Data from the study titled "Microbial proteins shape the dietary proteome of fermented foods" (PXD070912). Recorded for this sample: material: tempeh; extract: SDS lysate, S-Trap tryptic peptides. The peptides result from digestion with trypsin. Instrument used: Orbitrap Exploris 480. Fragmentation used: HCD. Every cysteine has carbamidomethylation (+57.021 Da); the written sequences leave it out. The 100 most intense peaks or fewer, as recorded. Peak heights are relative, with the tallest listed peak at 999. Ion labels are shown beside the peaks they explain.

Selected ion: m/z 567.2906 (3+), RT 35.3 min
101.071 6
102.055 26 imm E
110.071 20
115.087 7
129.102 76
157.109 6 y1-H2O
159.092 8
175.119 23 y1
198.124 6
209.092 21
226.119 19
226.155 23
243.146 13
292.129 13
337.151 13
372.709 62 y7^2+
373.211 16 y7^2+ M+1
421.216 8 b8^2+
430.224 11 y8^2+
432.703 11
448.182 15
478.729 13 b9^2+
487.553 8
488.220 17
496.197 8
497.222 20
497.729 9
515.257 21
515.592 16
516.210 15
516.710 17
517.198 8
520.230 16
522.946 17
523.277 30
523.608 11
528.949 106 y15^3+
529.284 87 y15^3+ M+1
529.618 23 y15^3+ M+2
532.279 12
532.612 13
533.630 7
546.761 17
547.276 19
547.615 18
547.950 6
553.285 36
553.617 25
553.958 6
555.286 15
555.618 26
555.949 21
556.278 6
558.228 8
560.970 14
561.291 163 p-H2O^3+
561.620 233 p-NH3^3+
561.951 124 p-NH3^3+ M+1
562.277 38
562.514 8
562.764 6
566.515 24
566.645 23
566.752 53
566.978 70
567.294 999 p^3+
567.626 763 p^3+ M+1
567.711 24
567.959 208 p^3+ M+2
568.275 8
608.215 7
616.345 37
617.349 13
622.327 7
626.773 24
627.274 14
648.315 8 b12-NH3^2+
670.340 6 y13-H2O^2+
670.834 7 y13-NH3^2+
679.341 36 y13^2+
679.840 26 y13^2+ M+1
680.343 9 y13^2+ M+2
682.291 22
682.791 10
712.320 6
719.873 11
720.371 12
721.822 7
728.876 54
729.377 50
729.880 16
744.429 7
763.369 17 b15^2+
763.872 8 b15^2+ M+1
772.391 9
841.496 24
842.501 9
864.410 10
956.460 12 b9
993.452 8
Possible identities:
1) DAREAAARDAREAAAR (confidence 0.80)
Neutral mass: 1698.850 Da